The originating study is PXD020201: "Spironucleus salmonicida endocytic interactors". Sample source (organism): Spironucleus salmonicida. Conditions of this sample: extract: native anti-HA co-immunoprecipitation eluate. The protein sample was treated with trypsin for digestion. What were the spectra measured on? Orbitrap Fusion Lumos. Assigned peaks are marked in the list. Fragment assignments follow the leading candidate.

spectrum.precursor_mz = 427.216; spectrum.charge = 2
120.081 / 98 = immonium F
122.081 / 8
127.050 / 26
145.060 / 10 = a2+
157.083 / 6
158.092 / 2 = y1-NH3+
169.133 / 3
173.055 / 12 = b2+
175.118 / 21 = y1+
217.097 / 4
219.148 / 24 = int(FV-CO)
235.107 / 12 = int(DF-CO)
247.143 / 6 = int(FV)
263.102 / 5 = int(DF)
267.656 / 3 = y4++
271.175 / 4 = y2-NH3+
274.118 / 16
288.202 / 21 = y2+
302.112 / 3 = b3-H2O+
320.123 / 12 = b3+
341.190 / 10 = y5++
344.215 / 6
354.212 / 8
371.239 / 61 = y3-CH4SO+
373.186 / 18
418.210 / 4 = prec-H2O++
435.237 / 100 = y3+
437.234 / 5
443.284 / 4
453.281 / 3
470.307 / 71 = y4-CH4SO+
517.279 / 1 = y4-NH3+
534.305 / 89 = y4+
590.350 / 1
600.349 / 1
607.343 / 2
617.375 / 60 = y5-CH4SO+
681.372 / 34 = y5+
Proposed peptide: GDFVM[+15.9949]IR - 99%
Bonds covered: 5 of 6; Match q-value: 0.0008; Observed mass: 852.417 Da; Order not fixed by the main ion series: G1-D2